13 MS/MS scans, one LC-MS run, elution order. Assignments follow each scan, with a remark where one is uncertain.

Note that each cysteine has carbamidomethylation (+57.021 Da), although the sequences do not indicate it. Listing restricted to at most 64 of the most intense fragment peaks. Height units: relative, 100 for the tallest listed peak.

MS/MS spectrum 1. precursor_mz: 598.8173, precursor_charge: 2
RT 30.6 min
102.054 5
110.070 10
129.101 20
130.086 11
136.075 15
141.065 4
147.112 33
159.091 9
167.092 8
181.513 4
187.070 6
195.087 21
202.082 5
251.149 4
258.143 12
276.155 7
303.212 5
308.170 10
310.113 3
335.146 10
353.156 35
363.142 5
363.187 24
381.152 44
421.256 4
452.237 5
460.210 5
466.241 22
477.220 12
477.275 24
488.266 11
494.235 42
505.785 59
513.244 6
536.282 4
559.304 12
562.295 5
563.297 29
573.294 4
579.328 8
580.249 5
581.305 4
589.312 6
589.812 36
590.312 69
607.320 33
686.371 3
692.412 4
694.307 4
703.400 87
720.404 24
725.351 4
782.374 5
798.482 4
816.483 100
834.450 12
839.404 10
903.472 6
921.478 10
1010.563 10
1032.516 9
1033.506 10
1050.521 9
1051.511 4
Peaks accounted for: Imm-E (102.054), Imm-H (110.070), y1-H2O (129.101), y1-NH3 (130.086), y1 (147.112), internal GH-CO (167.092), b2 (187.070), internal GH (195.087), internal NS (202.082), internal HL (251.149), y2-H2O (258.143), y2 (276.155), internal GHL (308.170), internal N(+0.98)GH (310.113), a4 (353.156), b4-H2O (363.142), y3 (363.187), b4 (381.152), internal GHLL (421.256), b9-H2O^2 (452.237), a5 (466.241), y8^2 (477.275), b5 (494.235), y9^2 (505.785), y10^2 (563.297), a6 (579.328), b6-H2O (589.312), precursor-H2O^2 (589.812), y5 (590.312), b6 (607.320), y6-NH3 (686.371), a7 (692.412), y6 (703.400), b7 (720.404), y7 (816.483), b8 (834.450), b9-H2O (903.472), b9 (921.478), y9 (1010.563), b10-H2O (1032.516), b10 (1050.521)
ID: AN(+0.98)GHLLLNSEK
Reliability: 99%

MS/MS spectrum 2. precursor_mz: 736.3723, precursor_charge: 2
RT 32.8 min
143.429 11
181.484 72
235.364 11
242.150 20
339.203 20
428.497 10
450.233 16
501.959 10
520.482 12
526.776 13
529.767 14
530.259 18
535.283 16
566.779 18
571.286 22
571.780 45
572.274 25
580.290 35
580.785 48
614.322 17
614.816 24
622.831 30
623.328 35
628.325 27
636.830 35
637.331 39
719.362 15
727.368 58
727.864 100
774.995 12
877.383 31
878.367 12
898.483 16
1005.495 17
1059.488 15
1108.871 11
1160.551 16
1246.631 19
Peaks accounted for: internal LQ (242.150), b3 (339.203), b4-NH3 (450.233), b9-H2O^2 (529.767), b9-NH3^2 (530.259), b10-H2O^2 (580.290), b10-NH3^2 (580.785), y10-H2O^2 (614.816), b11-H2O^2 (636.830), b11-NH3^2 (637.331), precursor-H2O^2 (727.368), precursor-NH3^2 (727.864), y7 (877.383), b8-H2O (898.483), y8 (1005.495), b9-NH3 (1059.488), b10-NH3 (1160.551), y10 (1246.631)
ID: QPLQKPSHCTIY
Reliability: 70%

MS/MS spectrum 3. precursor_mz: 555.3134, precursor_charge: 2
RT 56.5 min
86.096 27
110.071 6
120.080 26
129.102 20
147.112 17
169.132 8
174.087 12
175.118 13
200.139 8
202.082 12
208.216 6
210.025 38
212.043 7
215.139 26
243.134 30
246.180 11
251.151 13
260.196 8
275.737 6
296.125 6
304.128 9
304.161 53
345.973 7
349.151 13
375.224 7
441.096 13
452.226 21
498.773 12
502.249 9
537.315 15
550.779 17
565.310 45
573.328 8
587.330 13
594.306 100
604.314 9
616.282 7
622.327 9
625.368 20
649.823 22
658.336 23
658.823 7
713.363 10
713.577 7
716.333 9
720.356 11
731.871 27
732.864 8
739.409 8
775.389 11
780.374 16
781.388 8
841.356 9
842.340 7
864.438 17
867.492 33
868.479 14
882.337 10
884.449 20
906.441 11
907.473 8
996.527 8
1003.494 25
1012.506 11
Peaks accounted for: Imm-L/I (86.096), Imm-H (110.071), y1-H2O (129.102), y1 (147.112), a2 (215.139), b2 (243.134), y2 (246.180), y3 (375.224), y8^2 (498.773), b5-H2O (604.314), b5 (622.327), y5 (625.368), b7 (864.438), y7 (867.492), y8 (996.527)
ID: LELEHIEVK
Reliability: 99%

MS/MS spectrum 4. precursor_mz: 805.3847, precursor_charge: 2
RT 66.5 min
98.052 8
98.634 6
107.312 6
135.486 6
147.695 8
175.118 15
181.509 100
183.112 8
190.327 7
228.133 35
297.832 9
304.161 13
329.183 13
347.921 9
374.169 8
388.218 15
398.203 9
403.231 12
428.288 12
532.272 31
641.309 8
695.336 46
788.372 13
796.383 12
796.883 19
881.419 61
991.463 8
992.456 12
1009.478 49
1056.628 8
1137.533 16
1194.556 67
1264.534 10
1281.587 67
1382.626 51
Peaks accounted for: y1 (175.118), b2 (228.133), y2 (304.161), b3 (329.183), internal TSGQ (374.169), b4-H2O (398.203), y3 (403.231), y4 (532.272), y10^2 (641.309), y5 (695.336), precursor-H2O^2 (796.383), precursor-NH3^2 (796.883), y6 (881.419), y7-H2O (991.463), y7-NH3 (992.456), y7 (1009.478), y8 (1137.533), y9 (1194.556), y10 (1281.587), y11 (1382.626)
ID: LNTSGQQWYEVER
Reliability: 99%

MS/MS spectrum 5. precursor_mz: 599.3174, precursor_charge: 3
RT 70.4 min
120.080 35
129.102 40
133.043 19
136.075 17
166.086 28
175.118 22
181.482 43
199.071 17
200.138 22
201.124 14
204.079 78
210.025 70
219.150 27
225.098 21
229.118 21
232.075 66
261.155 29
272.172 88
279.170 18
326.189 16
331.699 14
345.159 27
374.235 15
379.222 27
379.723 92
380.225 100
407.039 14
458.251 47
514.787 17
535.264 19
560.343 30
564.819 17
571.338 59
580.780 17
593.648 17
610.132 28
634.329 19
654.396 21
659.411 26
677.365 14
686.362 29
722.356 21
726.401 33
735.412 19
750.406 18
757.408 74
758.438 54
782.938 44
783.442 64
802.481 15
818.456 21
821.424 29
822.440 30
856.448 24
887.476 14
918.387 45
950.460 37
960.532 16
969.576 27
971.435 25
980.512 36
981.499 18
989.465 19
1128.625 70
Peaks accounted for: y1-H2O (129.102), a1 (133.043), a2 (204.079), b2 (232.075), y2 (261.155), b3 (345.159), y3 (374.235), y5 (560.343), y11^2 (564.819), precursor-NH3^3 (593.648), y6 (659.411), y14^2 (726.401), y15^2 (782.938), y15^2 M+1 (783.442), y16^2 (818.456), y9 (960.532), y11 (1128.625)
ID: CAIVSHPADSVVSVLNK
Reliability: 99%

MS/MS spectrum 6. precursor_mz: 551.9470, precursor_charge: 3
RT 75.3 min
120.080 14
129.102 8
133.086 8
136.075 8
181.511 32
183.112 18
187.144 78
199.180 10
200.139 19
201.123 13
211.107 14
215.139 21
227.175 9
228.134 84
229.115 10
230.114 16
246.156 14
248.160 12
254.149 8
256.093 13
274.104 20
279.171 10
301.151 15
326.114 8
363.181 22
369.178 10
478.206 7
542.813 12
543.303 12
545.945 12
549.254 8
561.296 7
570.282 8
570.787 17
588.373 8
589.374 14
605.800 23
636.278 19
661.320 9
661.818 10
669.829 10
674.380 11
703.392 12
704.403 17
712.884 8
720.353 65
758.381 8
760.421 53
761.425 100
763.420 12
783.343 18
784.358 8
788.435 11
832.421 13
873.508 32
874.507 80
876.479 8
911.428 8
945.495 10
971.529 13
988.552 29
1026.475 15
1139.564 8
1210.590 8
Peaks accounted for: Imm-F (120.080), a2 (187.144), b2 (215.139), internal SAD-H2O (256.093), internal SAD (274.104), internal TQA (301.151), y3 (363.181), y4 (478.206), precursor-H2O^3 (545.945), y5 (549.254), y10^2 (570.282), y11^2 (605.800), y6 (636.278), y12-NH3^2 (661.320), y12-NH3^2 M+1 (661.818), y12^2 (669.829), y13^2 (720.353), y7 (783.343), y8 (911.428), y9 (1026.475), y10 (1139.564), y11 (1210.590)
ID: TLTQAIDKFSADGMR
Reliability: 99%

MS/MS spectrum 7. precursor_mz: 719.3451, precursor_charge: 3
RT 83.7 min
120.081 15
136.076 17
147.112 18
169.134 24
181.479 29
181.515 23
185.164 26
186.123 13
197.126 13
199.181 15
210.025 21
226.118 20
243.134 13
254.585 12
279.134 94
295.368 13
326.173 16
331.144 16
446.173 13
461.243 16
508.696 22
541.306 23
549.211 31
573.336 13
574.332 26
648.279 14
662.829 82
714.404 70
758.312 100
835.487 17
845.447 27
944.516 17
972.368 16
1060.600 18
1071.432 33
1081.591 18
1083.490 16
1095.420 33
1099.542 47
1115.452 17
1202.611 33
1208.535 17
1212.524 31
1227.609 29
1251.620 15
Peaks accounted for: Imm-Y (136.076), y1 (147.112), internal PVE (326.173), y6 (714.404), b6 (758.312), y7 (845.447), y8 (944.516), b9 (1083.490), y10 (1202.611), b10 (1212.524)
ID: AHYEEQPVEEVMPVLEEK
Reliability: 90%

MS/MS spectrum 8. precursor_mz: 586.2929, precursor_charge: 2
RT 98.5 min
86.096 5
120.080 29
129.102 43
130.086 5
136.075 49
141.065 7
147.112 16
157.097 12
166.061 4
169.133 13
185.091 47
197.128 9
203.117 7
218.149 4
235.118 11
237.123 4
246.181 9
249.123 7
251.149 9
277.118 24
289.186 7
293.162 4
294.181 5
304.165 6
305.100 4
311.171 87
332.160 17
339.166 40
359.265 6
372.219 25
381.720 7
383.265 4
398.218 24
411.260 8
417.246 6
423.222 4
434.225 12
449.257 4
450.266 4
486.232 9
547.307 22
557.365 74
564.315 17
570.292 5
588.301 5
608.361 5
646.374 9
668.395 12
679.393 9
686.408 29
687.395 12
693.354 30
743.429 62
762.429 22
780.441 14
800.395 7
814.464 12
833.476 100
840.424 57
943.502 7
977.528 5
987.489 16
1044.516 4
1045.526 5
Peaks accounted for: Imm-F (120.080), y1-H2O (129.102), y1-NH3 (130.086), y1 (147.112), a2 (157.097), b2 (185.091), y2 (218.149), y3 (289.186), a3 (304.165), b3 (332.160), y4 (417.246), y5 (564.315), y6 (693.354), y7 (840.424), y8 (987.489), y9 (1044.516), y9 M+1 (1045.526)
ID: (+26.02)-TGFFEFQAAK
Reliability: 75%

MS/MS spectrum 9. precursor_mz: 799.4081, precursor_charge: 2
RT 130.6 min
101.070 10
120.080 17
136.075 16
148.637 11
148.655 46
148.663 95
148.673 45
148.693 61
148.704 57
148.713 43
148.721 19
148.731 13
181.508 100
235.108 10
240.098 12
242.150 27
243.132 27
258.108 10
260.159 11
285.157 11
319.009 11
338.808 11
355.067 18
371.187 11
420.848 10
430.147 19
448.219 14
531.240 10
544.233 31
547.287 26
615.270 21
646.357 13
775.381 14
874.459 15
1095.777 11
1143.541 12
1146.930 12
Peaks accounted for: Imm-Q (101.070), Imm-F (120.080), Imm-Y (136.075), y2-H2O (242.150), y2-NH3 (243.132), y2 (260.159), b3 (285.157), y3-H2O (371.187), b4 (448.219), b5 (547.287), b6 (646.357), b8 (874.459)
ID: VGQYVVDLTSFEQL
Reliability: 90%

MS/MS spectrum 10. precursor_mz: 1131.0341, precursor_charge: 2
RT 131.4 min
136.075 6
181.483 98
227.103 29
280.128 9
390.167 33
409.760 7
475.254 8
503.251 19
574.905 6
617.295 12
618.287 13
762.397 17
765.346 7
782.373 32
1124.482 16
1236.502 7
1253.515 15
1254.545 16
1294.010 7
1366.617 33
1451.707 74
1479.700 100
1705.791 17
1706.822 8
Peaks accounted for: Imm-Y (136.075), internal PE (227.103), y2 (280.128), internal PEY (390.167), internal IPEY (503.251), internal PEYLN (617.295), b6 (762.397), y6-NH3 (765.346), y6 (782.373), b9 (1124.482), b10-NH3 (1236.502), b10 (1253.515), b11 (1366.617), a12 (1451.707), b12 (1479.700), b14 (1705.791)
ID: RVFIMDSCDELIPEYLNF
Reliability: 90%

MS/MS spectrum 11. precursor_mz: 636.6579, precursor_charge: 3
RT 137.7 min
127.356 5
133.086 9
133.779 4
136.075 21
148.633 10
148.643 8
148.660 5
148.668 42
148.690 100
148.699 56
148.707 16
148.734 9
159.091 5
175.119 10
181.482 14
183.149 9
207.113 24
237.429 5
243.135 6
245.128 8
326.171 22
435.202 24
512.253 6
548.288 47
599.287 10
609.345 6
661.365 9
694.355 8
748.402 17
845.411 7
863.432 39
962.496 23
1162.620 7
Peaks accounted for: Imm-Y (136.075), Imm-W (159.091), y1 (175.119), a2 (207.113), internal PLD (326.171), y3 (435.202), internal PLDW (512.253), y4 (548.288), internal PLDWS (599.287), y5 (661.365), y6 (748.402), y7-H2O (845.411), y7 (863.432), y8 (962.496), y10 (1162.620)
ID: AYPLDWSIVDSILMER
Reliability: 99%

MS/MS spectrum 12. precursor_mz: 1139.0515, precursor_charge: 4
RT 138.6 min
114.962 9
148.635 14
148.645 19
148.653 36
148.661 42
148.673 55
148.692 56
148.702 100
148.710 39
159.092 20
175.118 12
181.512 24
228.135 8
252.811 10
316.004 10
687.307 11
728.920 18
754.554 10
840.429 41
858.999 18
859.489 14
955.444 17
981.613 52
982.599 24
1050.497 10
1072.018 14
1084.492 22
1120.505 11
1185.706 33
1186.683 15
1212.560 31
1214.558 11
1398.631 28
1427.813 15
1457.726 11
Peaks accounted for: Imm-W (159.092), y1 (175.118), b2 (228.135), b13^2 (728.920), y6 (840.429), b15^2 (858.999), y7 (955.444), y8 (1084.492), y9 (1212.560), y10 (1398.631)
ID: NLKPHIQGIIQDVIFPLMCYTDADEELWQEDPYEYIR as its M+1 isotope
Reliability: 90%

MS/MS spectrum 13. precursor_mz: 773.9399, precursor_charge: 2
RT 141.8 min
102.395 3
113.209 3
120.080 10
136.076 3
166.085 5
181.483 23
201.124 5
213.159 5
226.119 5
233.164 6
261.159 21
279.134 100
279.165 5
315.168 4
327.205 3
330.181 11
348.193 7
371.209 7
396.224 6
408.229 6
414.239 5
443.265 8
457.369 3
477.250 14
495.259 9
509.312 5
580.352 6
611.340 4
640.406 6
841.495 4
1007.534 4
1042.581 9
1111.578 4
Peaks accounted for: Imm-Y (136.076), internal SI (201.124), b2 (213.159), y2 (279.134), internal LNS (315.168), b3 (327.205), b4-H2O (396.224), b4 (414.239), b5-H2O (509.312), b6 (640.406), b10 (1042.581)
ID: VLNSIISSLDLLPY
Reliability: 90%

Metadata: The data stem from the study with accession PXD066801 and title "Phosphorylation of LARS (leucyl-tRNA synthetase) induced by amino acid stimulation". The analysed material came from Homo sapiens. Sample conditions: strain: HEK293T; material: cells; genotype: overexpression of FLAG-tagged LARS; extract: anti-FLAG affinity purification, in-gel digest of LARS band. Digestion: trypsin. Instrument: Orbitrap Eclipse.